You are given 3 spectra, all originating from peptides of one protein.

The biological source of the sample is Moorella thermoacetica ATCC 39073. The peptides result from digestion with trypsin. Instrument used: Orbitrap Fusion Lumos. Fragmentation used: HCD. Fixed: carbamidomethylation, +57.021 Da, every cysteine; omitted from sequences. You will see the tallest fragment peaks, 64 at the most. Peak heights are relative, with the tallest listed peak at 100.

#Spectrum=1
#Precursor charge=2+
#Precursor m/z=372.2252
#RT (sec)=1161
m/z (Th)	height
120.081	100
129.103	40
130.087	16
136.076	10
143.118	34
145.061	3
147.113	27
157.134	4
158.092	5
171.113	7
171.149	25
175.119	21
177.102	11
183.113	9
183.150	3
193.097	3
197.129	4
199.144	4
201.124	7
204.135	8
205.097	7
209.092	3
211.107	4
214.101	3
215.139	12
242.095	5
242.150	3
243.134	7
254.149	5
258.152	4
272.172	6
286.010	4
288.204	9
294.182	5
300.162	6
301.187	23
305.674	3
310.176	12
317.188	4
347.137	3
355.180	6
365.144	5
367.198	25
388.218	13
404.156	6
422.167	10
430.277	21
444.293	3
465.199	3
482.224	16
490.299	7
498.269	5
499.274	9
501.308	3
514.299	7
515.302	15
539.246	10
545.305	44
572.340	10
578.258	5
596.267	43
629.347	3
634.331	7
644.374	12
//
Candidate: VVDIAAR
How sure: 0.99
Assigned peaks: y(1)-NH3 at 158.092; a(2) at 171.149; y(1) at 175.119; b(2) at 199.144; y(4) at 430.277; y(5) at 545.305; y(6) at 644.374
Probable second peptide in the scan: GIAISPGK, 2+, precursor 371.73. Ions: y(1) at 147.113; b(2) at 171.113; y(2) at 204.135; b(3) at 242.150; y(3) at 301.187; y(4) at 388.218; y(6) at 572.340

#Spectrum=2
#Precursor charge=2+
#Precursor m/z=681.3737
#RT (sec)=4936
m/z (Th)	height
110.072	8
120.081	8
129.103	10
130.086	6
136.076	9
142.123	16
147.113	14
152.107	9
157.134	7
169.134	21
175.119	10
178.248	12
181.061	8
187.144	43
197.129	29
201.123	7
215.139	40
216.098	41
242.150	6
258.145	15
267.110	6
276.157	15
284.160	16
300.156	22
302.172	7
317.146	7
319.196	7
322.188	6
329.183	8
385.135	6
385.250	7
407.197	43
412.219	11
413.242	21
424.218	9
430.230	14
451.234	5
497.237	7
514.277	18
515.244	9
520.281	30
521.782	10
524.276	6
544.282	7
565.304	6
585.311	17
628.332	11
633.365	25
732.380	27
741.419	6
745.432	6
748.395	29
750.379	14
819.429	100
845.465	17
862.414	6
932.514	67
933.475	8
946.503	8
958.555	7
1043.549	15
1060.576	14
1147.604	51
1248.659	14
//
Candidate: LTSQIADIIMEK
How sure: 0.99
Assigned peaks: y(1)-H2O at 129.103; y(1)-NH3 at 130.086; y(1) at 147.113; a(2) at 187.144; b(2)-H2O at 197.129; b(2) at 215.139; int SQ at 216.098; int QI at 242.150; y(2)-H2O at 258.145; y(2) at 276.157; b(3)-H2O at 284.160; int IAD at 300.156; b(3) at 302.172; int TSQ at 317.146; int SQI at 329.183; y(3) at 407.197; b(4)-H2O at 412.219; int IADI at 413.242; b(4) at 430.230; y(4) at 520.281; y(9)-H2O++ at 521.782; y(10)-H2O++ at 565.304; y(5) at 633.365; y(6) at 748.395; y(7) at 819.429; y(8) at 932.514; y(9)-NH3 at 1043.549; y(9) at 1060.576; y(10) at 1147.604; y(11) at 1248.659

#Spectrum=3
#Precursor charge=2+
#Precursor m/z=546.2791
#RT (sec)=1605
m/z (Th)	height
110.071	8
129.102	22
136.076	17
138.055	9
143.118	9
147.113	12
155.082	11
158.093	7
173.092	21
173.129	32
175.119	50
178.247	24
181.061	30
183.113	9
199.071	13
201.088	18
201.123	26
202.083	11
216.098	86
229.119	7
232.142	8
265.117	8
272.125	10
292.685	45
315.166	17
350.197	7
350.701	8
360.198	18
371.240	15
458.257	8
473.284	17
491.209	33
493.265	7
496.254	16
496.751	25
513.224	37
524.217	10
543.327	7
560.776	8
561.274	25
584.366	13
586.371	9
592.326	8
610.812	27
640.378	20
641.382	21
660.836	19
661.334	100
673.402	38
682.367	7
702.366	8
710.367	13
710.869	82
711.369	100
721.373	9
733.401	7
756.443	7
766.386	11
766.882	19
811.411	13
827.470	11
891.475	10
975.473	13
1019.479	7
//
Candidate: AEAM(ox)SLIQGR
How sure: 0.99
Assigned peaks: y(1)-NH3 at 158.093; a(2) at 173.092; y(1) at 175.119; b(2) at 201.088; y(2) at 232.142; b(3) at 272.125; y(3) at 360.198; y(4) at 473.284; y(5) at 586.371; y(6) at 673.402; y(7)-CH4SO at 756.443; y(8) at 891.475

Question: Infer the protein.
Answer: GTP cyclohydrolase 1 (folE, Q2RLE7).

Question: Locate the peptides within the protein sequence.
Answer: VVDIAAR (105-111), LTSQIADIIMEK (119-130), AEAMSLIQGR (176-185).

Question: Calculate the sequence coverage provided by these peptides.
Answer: Coverage by residue: 29 of 185 (16%).